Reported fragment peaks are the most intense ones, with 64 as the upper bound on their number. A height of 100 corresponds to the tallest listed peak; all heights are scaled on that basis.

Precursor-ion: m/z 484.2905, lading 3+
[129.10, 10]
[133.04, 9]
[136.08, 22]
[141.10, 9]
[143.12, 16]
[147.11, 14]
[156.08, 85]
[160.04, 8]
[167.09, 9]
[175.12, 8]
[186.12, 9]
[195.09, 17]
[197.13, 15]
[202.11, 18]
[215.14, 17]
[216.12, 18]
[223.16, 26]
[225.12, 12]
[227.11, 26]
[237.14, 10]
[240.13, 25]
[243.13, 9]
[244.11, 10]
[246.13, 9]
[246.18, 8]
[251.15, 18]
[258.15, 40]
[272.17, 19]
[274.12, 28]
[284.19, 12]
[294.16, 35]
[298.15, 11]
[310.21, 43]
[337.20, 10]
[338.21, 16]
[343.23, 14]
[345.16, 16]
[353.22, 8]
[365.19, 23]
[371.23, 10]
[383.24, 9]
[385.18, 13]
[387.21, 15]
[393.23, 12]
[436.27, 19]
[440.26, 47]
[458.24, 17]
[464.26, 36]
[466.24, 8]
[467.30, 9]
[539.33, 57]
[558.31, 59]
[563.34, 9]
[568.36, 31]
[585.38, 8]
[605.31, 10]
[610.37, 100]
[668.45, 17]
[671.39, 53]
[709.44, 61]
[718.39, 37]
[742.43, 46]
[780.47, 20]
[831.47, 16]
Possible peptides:
1) (cam)-KVLC(cam)LAVAVGHVK - 80%
2) K(cam)VLC(cam)LAVAVGHVK - 5%
Peak labels under the best match: 610.37 is y6, 709.44 is y7, 558.31 is b4, 539.33 is y5, 671.39 is b5, 440.26 is y4, 742.43 is b6, 294.16 is internal-VGH, 365.19 is internal-AVGH, 780.47 is y8, 458.24 is internal-LC(cam)LA, 345.16 is internal-C(cam)LA, 387.21 is internal-LC(cam)L, 147.11 is y1, 393.23 is internal-VGHV, 129.10 is y1-H2O, 133.04 is imm C(cam), 383.24 is y3, 186.12 is b1, 246.18 is y2

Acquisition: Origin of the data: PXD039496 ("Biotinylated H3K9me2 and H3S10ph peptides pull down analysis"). The sample originates from Mus musculus. The sample: strain: EGFP-SSC cell line; material: spermatogonial stem cell lysate; treatment: H3K9me2 peptide bait; time: 48 h differentiation co-culture; extract: biotin-streptavidin peptide pull-down, on-bead digest. Digestion enzyme: trypsin. Spectra were acquired on Orbitrap Fusion Lumos. The software merged each recognised isotope cluster into one peak at charge 1.